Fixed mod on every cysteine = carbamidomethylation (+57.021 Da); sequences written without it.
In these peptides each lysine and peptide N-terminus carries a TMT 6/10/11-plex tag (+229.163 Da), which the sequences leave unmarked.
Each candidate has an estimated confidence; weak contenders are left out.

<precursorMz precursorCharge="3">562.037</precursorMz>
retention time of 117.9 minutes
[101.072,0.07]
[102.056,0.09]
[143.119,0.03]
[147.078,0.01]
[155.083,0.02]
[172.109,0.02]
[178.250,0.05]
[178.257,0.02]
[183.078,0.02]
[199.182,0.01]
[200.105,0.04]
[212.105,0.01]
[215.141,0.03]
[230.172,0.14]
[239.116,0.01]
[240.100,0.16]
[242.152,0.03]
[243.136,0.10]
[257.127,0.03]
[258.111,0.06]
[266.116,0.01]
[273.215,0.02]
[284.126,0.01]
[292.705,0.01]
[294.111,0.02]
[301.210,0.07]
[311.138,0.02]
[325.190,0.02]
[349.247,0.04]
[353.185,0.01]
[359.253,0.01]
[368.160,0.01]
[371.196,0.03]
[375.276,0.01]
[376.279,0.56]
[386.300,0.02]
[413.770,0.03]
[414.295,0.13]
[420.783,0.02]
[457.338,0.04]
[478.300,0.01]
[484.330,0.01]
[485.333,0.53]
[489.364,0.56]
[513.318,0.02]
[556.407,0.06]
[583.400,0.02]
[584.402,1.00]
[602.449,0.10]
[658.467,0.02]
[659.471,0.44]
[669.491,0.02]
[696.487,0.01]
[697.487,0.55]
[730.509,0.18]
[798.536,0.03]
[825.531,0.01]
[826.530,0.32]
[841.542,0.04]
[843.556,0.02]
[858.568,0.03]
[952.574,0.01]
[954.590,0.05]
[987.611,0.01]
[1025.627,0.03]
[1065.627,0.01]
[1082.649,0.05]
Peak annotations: y1 at 376.28, y2 at 489.36, y3 at 602.45, y4 at 659.47, y5 at 730.51, y6 at 858.57, y7 at 987.61, b1 at 301.21, b2 at 414.30, b3 at 485.33, b4 at 584.40, b5 at 697.49, b6 at 826.53, b7 at 954.59, b8 at 1025.63, b9 at 1082.65, y1-NH3 at 359.25, y6-NH3 at 841.54, b9-NH3 at 1065.63, a1 at 273.22, a2 at 386.30, a3 at 457.34, a4 at 556.41, a5 at 669.49, a6 at 798.54, internal QA-CO at 172.11, internal QA at 200.11, internal LE-CO at 215.14, internal EQ-H2O at 240.10, internal AGL at 242.15, internal LE at 243.14, internal QAG at 257.13, internal EQ at 258.11, internal LEQ-H2O at 353.19, internal LEQ at 371.20, imm. Q at 101.07, imm. E at 102.06, intact tag at 230.17
Call: ALAVLEQAGLIK
Certainty: firm, 99%
Competing matches: -
Monoisotopic mass: 1683.0700 Da | Explained intensity: 92% | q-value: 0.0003

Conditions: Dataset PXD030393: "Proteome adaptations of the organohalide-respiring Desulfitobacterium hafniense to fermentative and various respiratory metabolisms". The sample derives from Desulfitobacterium hafniense DCB-2. Sample conditions: strain: DCB-2; material: cells; extract: OFF-Gel peptide fraction; fraction: 05. Digestion of the proteins employed trypsin. The instrument was Orbitrap Fusion Lumos, and the fragmentation method was HCD.